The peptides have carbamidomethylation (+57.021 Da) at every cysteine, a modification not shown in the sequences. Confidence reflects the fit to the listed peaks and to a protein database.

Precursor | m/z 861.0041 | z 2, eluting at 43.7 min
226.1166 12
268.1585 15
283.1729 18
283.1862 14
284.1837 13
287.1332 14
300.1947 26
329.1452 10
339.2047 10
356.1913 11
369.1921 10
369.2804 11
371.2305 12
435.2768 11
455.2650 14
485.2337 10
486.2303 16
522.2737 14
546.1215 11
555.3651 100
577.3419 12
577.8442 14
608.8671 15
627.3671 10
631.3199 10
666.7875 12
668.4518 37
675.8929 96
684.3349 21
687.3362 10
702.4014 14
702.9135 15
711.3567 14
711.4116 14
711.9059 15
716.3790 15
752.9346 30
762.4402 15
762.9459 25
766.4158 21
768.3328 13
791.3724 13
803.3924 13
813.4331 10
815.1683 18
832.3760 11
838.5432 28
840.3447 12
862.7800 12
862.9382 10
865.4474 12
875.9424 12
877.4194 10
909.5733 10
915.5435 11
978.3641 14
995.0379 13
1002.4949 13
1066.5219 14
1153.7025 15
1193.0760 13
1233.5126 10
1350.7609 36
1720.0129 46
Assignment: VVTAPTN[+0.9840]GAAGLIPAVLR
Posterior probability: 70%
Measured neutral mass: 1719.994 Da
Identified fragments: {"b3": 300.19, "b4": 371.23, "y5": 555.37, "y13²⁺": 627.37, "y6": 668.45, "y14²⁺": 675.89, "y15-H2O²⁺": 702.40, "y15²⁺": 711.41, "y16-H2O²⁺": 752.93, "y8": 838.54, "b10-H2O": 865.45, "y9": 909.57, "y14": 1350.76}

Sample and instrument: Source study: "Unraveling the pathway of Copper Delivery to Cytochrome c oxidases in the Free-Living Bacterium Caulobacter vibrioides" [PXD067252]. The material is from Caulobacter vibrioides NA1000. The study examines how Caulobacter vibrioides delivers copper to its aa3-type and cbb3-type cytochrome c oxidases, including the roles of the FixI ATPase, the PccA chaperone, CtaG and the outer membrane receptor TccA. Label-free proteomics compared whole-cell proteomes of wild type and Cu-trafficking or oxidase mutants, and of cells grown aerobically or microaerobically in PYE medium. Experimental condition: strain: NA1000; material: whole cells. enzyme=trypsin. Instrument = timsTOF Pro.